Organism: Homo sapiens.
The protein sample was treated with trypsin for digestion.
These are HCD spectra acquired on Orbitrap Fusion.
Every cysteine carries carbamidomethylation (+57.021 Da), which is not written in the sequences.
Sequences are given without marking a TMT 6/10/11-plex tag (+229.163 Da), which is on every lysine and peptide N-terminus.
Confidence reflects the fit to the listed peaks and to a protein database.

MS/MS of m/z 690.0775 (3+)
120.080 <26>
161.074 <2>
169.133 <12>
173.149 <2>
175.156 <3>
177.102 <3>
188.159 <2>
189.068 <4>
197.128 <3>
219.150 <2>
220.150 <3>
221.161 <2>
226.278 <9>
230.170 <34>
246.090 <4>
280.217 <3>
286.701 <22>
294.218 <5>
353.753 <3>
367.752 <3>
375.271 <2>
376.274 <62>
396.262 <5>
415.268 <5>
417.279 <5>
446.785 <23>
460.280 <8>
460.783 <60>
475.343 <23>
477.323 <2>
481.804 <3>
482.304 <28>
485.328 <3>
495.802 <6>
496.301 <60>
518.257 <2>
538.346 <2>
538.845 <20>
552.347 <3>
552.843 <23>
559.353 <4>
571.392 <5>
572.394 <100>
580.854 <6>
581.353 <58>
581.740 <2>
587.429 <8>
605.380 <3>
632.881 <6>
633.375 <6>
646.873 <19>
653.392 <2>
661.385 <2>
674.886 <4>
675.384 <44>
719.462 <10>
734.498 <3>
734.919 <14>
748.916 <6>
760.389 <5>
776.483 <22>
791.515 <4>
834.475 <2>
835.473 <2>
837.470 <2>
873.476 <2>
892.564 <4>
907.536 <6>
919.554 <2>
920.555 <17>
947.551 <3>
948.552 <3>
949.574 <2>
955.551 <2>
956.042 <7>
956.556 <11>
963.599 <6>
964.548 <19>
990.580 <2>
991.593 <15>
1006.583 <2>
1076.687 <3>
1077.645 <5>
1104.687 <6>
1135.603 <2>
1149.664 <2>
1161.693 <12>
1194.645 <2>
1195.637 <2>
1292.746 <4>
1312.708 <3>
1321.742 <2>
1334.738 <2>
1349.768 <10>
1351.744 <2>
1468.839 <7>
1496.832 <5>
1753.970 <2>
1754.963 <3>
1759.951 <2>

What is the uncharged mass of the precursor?
The calculation (m/z − 1.00728) × 3 returns 2067.211 Da.

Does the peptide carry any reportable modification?
No, none.

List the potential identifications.
1. KFGEAIGMGFPVK: confident

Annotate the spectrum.
y3+ at 572.394 | y1+ at 376.274 | b5++ at 496.301 | b4++ at 460.783 | b7++ at 581.353 | b9++ at 675.384 | tag ion at 230.170 | imm. F at 120.080 | b6++ at 552.843 | y2+ at 475.343 | y5+ at 776.483 | y3++ at 286.701 | b8++ at 646.873 | y7+ at 964.548 | b4+ at 920.555 | b5+ at 991.593 | internal PV-CO at 169.133 | b7+ at 1161.693 | y4+ at 719.462 | b9+ at 1349.768 | b1+ at 587.429 | a10+ at 1468.839 | b6+ at 1104.687 | y6+ at 907.536 | b10++ at 748.916 | a5+ at 963.599 | b3++ at 396.262 | b10+ at 1496.832 | b1++ at 294.218 | internal GMG at 246.090 | b8+ at 1292.746 | a4+ at 892.564 | b3+ at 791.515 | internal GM at 189.068 | internal PV at 197.128 | b2+ at 734.498 | a6+ at 1076.687 | b2++ at 367.752 | internal GM-CO at 161.074 | y11+ at 1334.738